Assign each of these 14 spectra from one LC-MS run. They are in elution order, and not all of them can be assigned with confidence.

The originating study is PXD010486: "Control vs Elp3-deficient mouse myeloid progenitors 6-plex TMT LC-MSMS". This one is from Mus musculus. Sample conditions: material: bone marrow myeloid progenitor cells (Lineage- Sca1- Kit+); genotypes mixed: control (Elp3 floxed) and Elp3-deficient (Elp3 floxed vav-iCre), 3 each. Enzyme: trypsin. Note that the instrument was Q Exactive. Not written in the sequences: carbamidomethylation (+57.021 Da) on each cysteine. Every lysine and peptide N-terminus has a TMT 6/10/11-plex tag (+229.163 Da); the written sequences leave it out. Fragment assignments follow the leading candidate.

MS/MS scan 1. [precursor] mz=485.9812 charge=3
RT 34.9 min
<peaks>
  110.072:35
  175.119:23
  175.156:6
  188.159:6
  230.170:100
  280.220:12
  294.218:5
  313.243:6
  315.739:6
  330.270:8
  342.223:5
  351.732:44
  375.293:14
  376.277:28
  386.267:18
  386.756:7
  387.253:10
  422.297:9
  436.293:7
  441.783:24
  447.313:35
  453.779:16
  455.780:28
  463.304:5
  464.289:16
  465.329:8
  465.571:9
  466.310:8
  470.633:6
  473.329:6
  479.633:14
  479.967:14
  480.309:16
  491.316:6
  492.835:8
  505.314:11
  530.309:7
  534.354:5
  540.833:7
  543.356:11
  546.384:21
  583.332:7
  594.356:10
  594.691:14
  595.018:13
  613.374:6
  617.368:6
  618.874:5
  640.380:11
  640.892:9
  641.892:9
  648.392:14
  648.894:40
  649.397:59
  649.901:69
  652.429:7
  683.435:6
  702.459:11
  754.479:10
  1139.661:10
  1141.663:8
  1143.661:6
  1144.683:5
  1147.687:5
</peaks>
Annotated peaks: 110.072 = imm. H, 230.170 = tag ion, 294.218 = b_1(2+), 342.223 = y_4(2+), 351.732 = b_2(2+), 376.277 = y_1, 387.253 = b_3(2+), 447.313 = y_2, 455.780 = b_4(2+), 480.309 = precursor-17(3+), 505.314 = b_5(2+), 540.833 = b_6(2+), 546.384 = y_3, 683.435 = y_4, 702.459 = b_2, 754.479 = y_5
Top hit: KDAHVAK
Posterior probability: 99%
Not ruled out: none found
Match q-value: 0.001
Organism: Mus musculus
Order taken from the database: none

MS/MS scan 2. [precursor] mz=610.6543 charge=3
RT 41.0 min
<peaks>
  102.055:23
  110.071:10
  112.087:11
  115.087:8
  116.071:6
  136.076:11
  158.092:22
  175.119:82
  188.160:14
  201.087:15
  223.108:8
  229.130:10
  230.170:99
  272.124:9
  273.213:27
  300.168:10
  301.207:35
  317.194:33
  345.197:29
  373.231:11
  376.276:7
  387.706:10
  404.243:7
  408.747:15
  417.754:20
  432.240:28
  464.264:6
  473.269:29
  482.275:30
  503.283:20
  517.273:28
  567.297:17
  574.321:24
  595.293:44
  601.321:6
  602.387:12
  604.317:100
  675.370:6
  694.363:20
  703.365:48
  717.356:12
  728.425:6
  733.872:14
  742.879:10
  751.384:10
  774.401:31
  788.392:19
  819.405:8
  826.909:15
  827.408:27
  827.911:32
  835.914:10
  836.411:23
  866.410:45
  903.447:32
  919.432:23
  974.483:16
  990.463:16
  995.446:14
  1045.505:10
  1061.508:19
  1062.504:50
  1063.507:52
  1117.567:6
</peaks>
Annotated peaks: -
Top hit: none found

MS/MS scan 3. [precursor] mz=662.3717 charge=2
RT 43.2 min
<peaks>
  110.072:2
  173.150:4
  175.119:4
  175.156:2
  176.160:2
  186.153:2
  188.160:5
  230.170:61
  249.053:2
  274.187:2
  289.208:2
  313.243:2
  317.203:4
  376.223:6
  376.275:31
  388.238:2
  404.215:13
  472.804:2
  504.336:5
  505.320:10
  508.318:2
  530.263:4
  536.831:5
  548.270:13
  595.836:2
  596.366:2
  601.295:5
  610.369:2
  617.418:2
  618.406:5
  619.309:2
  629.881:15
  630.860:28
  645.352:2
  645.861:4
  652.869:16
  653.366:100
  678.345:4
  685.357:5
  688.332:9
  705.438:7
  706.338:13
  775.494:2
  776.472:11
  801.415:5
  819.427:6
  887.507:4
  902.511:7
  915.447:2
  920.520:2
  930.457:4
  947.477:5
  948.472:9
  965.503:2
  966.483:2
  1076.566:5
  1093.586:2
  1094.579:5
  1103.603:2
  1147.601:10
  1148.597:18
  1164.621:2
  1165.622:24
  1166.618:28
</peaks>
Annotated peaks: 230.170 = tag ion, 289.208 = a_1, 317.203 = b_1, 376.275 = y_1, 388.238 = b_2, 505.320 = y_2, 530.263 = b_3-18, 548.270 = b_3, 618.406 = y_3, 653.366 = precursor-18(2+), 678.345 = a_5, 688.332 = b_5-18, 706.338 = b_5, 776.472 = y_5, 801.415 = b_6-18, 819.427 = b_6, 930.457 = b_7-18, 948.472 = b_7
Top hit: SACSAIQ(deam)K
Posterior probability: 60%
Not ruled out: SACASIQ(deam)K, 40%
The order of two neighbouring residues is in doubt.

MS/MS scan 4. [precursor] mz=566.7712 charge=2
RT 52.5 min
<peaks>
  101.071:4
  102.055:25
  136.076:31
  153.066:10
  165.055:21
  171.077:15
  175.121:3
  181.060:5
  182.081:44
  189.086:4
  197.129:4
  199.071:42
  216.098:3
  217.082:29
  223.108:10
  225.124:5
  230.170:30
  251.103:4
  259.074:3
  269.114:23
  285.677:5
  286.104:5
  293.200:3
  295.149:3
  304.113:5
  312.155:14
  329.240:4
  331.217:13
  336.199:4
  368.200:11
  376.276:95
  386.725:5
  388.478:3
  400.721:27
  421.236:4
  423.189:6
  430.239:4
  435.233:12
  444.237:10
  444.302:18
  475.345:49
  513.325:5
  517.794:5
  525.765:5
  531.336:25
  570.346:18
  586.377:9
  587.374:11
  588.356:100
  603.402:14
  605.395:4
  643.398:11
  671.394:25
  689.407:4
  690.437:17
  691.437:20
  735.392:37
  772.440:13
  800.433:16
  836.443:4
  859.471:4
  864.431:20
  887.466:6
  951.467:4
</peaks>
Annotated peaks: 102.055 = imm. E, 136.076 = imm. Y, 182.081 = y_1, 230.170 = tag ion, 251.103 = y_2-18, 269.114 = y_2, 331.217 = b_1, 444.302 = b_2, 513.325 = b_3-18, 531.336 = b_3, 570.346 = b_4-18, 588.356 = b_4, 671.394 = b_5-64, 735.392 = b_5, 800.433 = b_6-64, 836.443 = a_6, 864.431 = b_6, 887.466 = b_7-64, 951.467 = b_7
Top hit: TLSGM(ox)ESY
Posterior probability: 99%
Not ruled out: none found
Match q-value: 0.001
Organism: Mus musculus
Order taken from the database: none

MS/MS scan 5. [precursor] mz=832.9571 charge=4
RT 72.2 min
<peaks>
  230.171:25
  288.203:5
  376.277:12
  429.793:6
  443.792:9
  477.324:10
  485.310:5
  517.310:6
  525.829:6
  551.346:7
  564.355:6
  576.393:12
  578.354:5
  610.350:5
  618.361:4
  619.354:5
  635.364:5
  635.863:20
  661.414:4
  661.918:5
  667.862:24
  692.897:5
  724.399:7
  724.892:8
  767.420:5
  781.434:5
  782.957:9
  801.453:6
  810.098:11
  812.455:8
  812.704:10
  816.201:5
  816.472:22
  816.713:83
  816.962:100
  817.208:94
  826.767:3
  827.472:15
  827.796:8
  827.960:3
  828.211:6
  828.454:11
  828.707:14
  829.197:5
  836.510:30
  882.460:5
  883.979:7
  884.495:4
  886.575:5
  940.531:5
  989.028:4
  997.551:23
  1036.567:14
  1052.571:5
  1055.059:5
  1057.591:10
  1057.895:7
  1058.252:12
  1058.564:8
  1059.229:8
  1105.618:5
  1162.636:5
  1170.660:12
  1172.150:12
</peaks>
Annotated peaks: 230.171 = tag ion, 376.277 = y_1, 443.792 = b_4(2+), 477.324 = y_2, 517.310 = b_5(2+), 576.393 = y_3, 610.350 = b_6(2+), 661.414 = y_7(2+), 661.918 = y_7(2+) M+1, 667.862 = b_7(2+), 724.892 = b_8(2+), 781.434 = b_9(2+), 782.957 = y_9(2+), 816.713 = precursor-64(4+), 816.962 = precursor-64(4+) M+1, 817.208 = precursor-64(4+) M+2, 828.211 = precursor-18(4+), 828.454 = precursor-17(4+), 828.707 = precursor-17(4+) M+1, 836.510 = y_5, 882.460 = b_11(2+), 883.979 = y_11(2+), 886.575 = b_4, 940.531 = y_12(2+), 989.028 = y_13-17(2+), 997.551 = y_13(2+), 1055.059 = y_14(2+)
Top hit: KLGEM(ox)WN(deam)NLSDNEKQPYVTK at M+1
Posterior probability: 90%
Not ruled out: none found
Organism: Mus musculus
Order taken from the database: K1-E4, S10-D11, N12-E13, K14-Q15, P16-Y17

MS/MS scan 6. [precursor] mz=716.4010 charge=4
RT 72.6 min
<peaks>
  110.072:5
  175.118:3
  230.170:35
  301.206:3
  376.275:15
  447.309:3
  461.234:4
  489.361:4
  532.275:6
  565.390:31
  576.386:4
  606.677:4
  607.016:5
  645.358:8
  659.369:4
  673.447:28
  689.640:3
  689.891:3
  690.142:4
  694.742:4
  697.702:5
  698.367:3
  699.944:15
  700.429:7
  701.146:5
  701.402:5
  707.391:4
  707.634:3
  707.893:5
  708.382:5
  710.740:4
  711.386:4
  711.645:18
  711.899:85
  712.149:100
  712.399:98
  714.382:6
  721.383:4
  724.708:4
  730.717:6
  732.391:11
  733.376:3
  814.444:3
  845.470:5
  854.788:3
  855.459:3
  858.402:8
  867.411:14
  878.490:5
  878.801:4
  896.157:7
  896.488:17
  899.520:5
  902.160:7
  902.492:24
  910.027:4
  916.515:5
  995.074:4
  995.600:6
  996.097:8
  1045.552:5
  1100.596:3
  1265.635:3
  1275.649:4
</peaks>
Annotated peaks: 230.170 = tag ion, 301.206 = b_1, 376.275 = y_1, 461.234 = b_2, 489.361 = y_2, 532.275 = b_3, 565.390 = y_6(2+), 576.386 = y_3, 606.677 = y_12(3+), 607.016 = y_12(3+) M+1, 645.358 = b_4, 673.447 = y_4, 697.702 = b_15(3+), 711.899 = precursor-18(4+), 712.149 = precursor-17(4+), 712.399 = precursor-17(4+) M+1, 714.382 = b_5-18, 730.717 = b_16(3+), 732.391 = b_5, 845.470 = b_6, 854.788 = y_19(3+), 858.402 = b_14-18(2+), 867.411 = b_14(2+), 916.515 = b_7, 1045.552 = b_8, 1100.596 = y_16-18(2+)
Top hit: ACALSIAESCRP(ox)GDKVPSIK
Posterior probability: 50%
Not ruled out: none found

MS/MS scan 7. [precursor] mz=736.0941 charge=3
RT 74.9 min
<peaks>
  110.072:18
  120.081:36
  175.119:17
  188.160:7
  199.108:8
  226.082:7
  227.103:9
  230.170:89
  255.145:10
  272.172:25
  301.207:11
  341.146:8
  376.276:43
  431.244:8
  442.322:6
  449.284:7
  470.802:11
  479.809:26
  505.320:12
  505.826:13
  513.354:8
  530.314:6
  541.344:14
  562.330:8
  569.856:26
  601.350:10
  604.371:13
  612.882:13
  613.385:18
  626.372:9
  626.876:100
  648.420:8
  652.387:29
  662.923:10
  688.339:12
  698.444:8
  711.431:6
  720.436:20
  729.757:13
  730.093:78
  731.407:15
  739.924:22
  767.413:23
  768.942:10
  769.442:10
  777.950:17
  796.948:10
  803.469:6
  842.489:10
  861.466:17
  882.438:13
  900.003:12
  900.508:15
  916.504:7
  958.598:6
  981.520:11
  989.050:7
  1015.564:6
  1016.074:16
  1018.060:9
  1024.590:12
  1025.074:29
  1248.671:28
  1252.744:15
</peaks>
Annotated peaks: -
Top hit: unassigned

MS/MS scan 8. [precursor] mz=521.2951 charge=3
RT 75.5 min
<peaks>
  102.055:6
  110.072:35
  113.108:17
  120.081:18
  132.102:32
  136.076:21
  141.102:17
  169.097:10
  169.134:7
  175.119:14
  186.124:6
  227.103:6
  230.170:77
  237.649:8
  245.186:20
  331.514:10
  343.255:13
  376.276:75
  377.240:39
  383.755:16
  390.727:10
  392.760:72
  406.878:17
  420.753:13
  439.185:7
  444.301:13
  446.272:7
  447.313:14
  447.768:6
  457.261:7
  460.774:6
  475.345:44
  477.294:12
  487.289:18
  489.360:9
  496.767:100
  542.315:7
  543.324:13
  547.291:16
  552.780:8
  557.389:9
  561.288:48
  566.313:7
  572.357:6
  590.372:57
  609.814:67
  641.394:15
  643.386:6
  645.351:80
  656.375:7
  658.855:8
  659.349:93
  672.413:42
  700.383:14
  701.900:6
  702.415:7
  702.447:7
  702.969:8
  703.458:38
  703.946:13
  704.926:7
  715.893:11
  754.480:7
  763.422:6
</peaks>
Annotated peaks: 102.055 = imm. E, 110.072 = imm. H, 132.102 = y_1, 230.170 = tag ion, 245.186 = y_2, 390.727 = b_4(2+), 439.185 = int. PDEP, 487.289 = b_2, 496.767 = b_6(2+), 552.780 = b_7-17(2+), 561.288 = b_7(2+), 609.814 = b_8(2+), 643.386 = b_3, 659.349 = b_9(2+), 715.893 = b_10(2+), 763.422 = b_4-17
Top hit: AWRHPDEPVLL
Posterior probability: 99%
Not ruled out: none found
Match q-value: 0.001
Organism: Mus musculus
Order taken from the database: A1-W2, P5-D6

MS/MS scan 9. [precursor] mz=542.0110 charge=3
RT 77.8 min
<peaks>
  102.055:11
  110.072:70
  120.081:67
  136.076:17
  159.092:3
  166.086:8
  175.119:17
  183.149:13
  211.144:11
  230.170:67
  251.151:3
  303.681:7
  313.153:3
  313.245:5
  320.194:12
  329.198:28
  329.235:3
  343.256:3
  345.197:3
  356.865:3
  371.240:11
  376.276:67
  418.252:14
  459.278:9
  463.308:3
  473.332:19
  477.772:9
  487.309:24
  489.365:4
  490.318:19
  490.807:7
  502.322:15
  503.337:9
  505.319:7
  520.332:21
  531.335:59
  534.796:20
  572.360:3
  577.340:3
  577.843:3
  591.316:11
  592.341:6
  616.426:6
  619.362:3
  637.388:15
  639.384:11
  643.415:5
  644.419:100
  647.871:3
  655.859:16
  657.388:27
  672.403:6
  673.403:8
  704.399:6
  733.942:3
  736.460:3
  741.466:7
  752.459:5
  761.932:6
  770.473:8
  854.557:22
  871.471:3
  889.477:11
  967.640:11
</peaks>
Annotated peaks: 110.072 = imm. H, 183.149 = int. IP-28, 211.144 = int. IP, 230.170 = tag ion, 329.198 = y_3(2+), 376.276 = y_1, 418.252 = b_2, 487.309 = y_2-17, 490.807 = y_6(2+), 503.337 = a_3, 531.335 = b_3, 616.426 = a_4, 644.419 = b_4, 657.388 = y_3, 741.466 = b_5, 752.459 = y_4-18, 770.473 = y_4, 854.557 = b_6, 967.640 = b_7
Top hit: STLIPILH(ox)QK
Posterior probability: 60%
Not ruled out: none found

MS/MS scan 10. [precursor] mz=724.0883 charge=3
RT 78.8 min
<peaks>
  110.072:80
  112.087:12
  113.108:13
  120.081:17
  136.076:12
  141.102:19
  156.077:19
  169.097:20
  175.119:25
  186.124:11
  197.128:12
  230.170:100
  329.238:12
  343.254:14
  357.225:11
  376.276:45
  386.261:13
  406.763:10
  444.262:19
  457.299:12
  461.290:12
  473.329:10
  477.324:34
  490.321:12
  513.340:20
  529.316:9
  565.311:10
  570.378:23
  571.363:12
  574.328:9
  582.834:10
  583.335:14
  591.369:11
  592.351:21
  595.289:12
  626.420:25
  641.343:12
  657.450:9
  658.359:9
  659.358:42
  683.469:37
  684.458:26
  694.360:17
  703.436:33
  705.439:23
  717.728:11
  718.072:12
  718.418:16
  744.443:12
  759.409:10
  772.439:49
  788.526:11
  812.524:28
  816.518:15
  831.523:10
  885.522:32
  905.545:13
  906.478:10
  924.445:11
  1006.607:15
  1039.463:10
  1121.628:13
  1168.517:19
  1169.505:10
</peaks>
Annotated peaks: 110.072 = imm. H, 156.077 = y_1, 230.170 = tag ion, 329.238 = b_1, 406.763 = y_5(2+), 444.262 = b_2, 513.340 = y_2, 626.420 = y_3, 641.343 = b_4-18, 657.450 = int. SVIK, 659.358 = b_4, 718.072 = precursor-18(3+), 718.418 = precursor-17(3+), 744.443 = a_5, 772.439 = b_5, 812.524 = y_5, 885.522 = b_6
Top hit: VDQSILTGESVSVIKH
Posterior probability: 99%
Not ruled out: none found
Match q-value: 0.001
Order taken from the database: Q3-S4, T7-V11, S12-V13

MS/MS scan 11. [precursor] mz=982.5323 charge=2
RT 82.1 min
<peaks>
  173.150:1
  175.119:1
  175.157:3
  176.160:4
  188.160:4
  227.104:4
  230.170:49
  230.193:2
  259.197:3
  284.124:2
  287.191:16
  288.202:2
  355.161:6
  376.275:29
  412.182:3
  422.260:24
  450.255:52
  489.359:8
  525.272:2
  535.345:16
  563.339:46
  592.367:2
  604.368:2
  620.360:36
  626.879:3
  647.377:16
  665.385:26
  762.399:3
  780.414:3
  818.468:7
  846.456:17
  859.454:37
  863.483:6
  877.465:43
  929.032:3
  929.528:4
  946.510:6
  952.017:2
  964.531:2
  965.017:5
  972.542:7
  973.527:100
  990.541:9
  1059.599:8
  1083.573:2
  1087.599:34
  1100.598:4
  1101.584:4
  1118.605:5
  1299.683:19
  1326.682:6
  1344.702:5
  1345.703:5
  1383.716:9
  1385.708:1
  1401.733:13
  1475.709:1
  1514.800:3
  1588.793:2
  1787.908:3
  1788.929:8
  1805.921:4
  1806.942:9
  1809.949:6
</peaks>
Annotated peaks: -
Top hit: no reliable match

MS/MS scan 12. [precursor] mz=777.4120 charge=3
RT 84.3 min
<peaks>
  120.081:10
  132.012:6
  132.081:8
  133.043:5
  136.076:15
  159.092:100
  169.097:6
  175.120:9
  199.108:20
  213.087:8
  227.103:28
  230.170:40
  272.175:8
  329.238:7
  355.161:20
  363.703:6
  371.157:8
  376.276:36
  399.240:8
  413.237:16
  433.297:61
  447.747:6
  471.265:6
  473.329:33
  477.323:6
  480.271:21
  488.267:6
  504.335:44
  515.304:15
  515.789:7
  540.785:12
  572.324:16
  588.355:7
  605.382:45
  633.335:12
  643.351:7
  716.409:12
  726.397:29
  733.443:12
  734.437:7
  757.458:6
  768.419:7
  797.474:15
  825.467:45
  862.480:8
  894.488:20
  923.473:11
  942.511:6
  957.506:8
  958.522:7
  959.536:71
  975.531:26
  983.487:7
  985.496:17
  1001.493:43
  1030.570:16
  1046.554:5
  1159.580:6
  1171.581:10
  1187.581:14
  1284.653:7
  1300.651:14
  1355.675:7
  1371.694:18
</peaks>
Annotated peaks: 133.043 = imm. C(cam), 159.092 = imm. W, 169.097 = int. AP, 199.108 = int. PE-28, 227.103 = int. PE, 230.170 = tag ion, 329.238 = b_1, 355.161 = int. PEQ, 376.276 = y_1, 433.297 = y_2, 471.265 = y_7-18(2+), 480.271 = y_7(2+), 504.335 = y_3, 515.304 = b_3, 515.789 = y_8(2+), 572.324 = b_4, 588.355 = y_4-17, 605.382 = y_4, 716.409 = y_5-17, 726.397 = b_6, 733.443 = y_5, 797.474 = a_7, 825.467 = b_7, 862.480 = y_6, 942.511 = y_7-17, 957.506 = a_8, 959.536 = y_7, 985.496 = b_8, 1001.493 = y_17(2+), 1030.570 = y_8, 1159.580 = a_9, 1187.581 = b_9, 1300.651 = b_10, 1371.694 = b_11
Top hit: VGEGPGVCW(ox)LAPEQTAGK
Posterior probability: 75%
Not ruled out: none found

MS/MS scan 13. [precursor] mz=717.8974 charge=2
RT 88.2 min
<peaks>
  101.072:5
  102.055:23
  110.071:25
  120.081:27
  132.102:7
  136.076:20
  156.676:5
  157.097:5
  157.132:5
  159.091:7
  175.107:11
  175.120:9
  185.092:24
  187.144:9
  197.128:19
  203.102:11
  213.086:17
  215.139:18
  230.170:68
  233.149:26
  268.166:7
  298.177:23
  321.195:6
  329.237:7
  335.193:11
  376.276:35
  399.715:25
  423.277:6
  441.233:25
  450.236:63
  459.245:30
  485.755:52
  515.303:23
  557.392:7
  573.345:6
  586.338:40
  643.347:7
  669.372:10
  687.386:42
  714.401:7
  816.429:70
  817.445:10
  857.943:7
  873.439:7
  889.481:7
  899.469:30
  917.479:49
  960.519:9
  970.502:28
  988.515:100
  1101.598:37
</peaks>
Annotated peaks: 102.055 = imm. E, 132.102 = y_1, 175.107 = int. TT-28, 185.092 = int. TT-18, 203.102 = int. TT, 215.139 = y_2-18, 230.170 = tag ion, 233.149 = y_2, 329.237 = b_1, 515.303 = b_3, 586.338 = b_4, 669.372 = b_5-18, 687.386 = b_5, 816.429 = b_6, 889.481 = a_7, 899.469 = b_7-18, 917.479 = b_7, 960.519 = a_8, 970.502 = b_8-18, 988.515 = b_8, 1101.598 = b_9
Top hit: VGEATETALTTL
Posterior probability: 99%
Not ruled out: none found
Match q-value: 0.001
Organism: Mus musculus
Order taken from the database: G2-E3

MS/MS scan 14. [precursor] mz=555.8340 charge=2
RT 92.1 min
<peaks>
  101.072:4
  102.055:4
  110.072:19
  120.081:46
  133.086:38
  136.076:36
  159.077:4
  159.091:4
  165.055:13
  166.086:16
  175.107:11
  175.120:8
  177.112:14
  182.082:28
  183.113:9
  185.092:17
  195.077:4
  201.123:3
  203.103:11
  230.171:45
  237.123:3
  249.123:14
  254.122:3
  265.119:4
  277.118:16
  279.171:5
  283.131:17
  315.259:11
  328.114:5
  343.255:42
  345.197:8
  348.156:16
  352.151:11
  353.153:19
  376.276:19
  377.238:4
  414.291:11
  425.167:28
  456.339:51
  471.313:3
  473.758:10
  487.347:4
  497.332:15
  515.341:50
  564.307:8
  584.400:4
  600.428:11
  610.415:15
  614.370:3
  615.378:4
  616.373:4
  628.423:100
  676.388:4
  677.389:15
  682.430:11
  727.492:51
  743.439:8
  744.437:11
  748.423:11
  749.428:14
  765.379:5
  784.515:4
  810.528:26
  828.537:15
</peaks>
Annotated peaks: 136.076 = imm. Y, 175.107 = int. TT-28, 182.082 = y_1, 183.113 = int. VT-18, 185.092 = int. TT-18, 201.123 = int. VT, 203.103 = int. TT, 230.171 = tag ion, 265.119 = y_2-18, 283.131 = y_2, 315.259 = a_1, 343.255 = b_1, 414.291 = b_2, 487.347 = a_3, 497.332 = b_3-18, 515.341 = b_3, 600.428 = a_4, 610.415 = b_4-18, 628.423 = b_4, 727.492 = b_5, 810.528 = b_6-18, 828.537 = b_6
Top hit: LATLVTTY
Posterior probability: 99%
Not ruled out: none found
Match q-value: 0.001
Organism: Mus musculus
Order taken from the database: none